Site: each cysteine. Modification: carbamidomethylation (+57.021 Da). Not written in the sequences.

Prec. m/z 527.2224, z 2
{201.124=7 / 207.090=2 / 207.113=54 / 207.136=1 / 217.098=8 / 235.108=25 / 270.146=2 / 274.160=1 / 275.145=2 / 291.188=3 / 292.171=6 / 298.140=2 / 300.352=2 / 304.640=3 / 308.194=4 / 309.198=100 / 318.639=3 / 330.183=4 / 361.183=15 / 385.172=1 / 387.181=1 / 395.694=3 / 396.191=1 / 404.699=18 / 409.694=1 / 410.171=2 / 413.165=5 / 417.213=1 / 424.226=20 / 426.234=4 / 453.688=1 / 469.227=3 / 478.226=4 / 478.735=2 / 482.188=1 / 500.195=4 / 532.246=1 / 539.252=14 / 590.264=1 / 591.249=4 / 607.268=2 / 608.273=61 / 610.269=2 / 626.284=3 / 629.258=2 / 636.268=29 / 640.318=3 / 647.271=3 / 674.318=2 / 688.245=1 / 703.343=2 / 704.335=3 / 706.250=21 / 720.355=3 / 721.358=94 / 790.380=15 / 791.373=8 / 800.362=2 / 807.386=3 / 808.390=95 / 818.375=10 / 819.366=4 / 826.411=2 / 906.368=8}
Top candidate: FSLS[+79.9663]DDQR[+6.0201]
Confidence: 99%
Mods: phosphorylation on S4 and a heavy SILAC label on R8
Theoretical neutral mass: 1052.4271 Da
Bonds covered: 6 of 7
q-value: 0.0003
Taxon: Homo sapiens
Precursor neutral mass: 1052.430 Da
Order not fixed by the main ion series: Q7-R8
Peaks accounted for: y2 (309.198); y7-H3PO4 (808.390); y6-H3PO4 (721.358); y5-H3PO4 (608.273); a2 (207.113); b2 (235.108); y5 (706.250); y3 (424.226); y7-H3PO4 2+ (404.699); y6-H3PO4 2+ (361.183); y4 (539.252); b2-H2O (217.098); y7 (906.368); SL internal (201.124); y2-NH3 (292.171); b3-H2O (330.183); y2-H2O (291.188); b6-H3PO4 (647.271); y5-H3PO4 2+ (304.640); y6 2+ (410.171); b4-H3PO4 (417.213); y5-H2O (688.245); b5-H3PO4 (532.246); y7 2+ (453.688)

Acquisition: Source organism: Homo sapiens. The sample: strain: Jurkat (CD22BBz CAR clone) co-incubated with NALM6; material: cells; time: 15 min co-incubation; extract: phosphopeptides (TiO2 and Fe-NTA enrichment); fraction: high pH fraction 6. Digestion enzyme: trypsin. Instrument: Q Exactive HF-X (fragmentation by HCD).